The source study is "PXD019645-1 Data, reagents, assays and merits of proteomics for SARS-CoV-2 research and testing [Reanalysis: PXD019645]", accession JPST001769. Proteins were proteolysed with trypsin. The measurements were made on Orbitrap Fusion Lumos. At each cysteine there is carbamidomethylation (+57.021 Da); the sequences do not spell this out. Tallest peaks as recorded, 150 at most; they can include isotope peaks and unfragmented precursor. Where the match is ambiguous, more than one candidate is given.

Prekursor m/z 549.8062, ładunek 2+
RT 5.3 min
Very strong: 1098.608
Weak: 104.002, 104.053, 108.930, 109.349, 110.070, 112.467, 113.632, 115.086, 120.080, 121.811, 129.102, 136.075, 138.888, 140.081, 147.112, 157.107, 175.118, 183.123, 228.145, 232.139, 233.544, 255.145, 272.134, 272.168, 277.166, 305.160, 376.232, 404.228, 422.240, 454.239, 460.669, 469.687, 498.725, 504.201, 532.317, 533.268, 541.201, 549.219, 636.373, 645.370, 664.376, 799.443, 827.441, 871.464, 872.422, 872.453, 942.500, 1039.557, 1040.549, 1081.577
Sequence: RAPEPLYPR, probability 90%
Chemical formula: C50H79N15O13; Calculated mass: 1097.5982 Da; Backbone bonds with an ion: 6 of 8; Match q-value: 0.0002; Stretches of unproven order: P3-E4, P5-L6
Fragment ions:
  175.118 y1
  272.168 y2
  645.370 y5
  871.464 y7
  942.500 y8
  228.145 b2
  454.239 b4
  664.376 b6
  827.441 b7
  157.107 y1-H2O
  255.145 y2-NH3
  799.443 a7
  1098.608 precursor
  136.075 Imm-Y